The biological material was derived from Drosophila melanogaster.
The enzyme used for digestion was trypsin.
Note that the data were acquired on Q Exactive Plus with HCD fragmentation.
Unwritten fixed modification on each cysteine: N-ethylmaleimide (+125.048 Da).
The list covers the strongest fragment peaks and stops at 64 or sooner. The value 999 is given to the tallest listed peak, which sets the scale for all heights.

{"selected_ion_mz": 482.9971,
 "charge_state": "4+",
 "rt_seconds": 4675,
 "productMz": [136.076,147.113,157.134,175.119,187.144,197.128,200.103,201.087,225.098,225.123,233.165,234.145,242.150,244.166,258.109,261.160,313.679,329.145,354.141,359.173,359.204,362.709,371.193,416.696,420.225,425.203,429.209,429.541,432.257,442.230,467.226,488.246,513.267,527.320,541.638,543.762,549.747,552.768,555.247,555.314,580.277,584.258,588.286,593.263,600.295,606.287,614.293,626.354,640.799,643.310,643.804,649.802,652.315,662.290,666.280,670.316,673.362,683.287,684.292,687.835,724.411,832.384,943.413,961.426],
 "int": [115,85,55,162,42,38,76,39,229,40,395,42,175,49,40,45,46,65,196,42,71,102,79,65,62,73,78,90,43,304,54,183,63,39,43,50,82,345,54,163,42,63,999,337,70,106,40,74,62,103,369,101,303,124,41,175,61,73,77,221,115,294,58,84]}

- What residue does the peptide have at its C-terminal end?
  It is arginine (R).

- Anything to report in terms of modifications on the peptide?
  Modifications to report: none.

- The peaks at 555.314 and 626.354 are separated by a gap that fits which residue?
  A residue mass of 71.037, that of alanine (A), matches the observed gap of 71.040.

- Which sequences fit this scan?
  #1 IQEAIAQAEEEERKER: 0.99

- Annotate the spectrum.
  175.12 is y1 | 200.10 is int(AQ) | 201.09 is int(EA) | 225.12 is b2-NH3 | 242.15 is b2 | 258.11 is int(QE) | 329.15 is int(QEA) | 359.20 is y5 2+ | 371.19 is b3 | 425.20 is b4-NH3 | 432.26 is y3 | 442.23 is b4 | 488.25 is y7 2+ | 527.32 is a5 | 543.76 is y8-H2O 2+ | 552.77 is y8 2+ | 555.31 is b5 | 588.29 is y9 2+ | 626.35 is b6 | 643.31 is y10-H2O 2+ | 643.80 is y10-NH3 2+ | 652.32 is y10 2+ | 687.84 is y11 2+

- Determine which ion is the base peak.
  Ion: y9 2+. m/z: 588.286. Corresponds to the last 9 residues (AEEEERKER), charge 2+.

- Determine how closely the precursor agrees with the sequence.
  The theoretical value, m/z 482.9973, yields a relative error of -0.3 ppm.

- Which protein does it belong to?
  Hsp90 co-chaperone Cdc37 (Cdc37, Q24276), residues 267 to 282.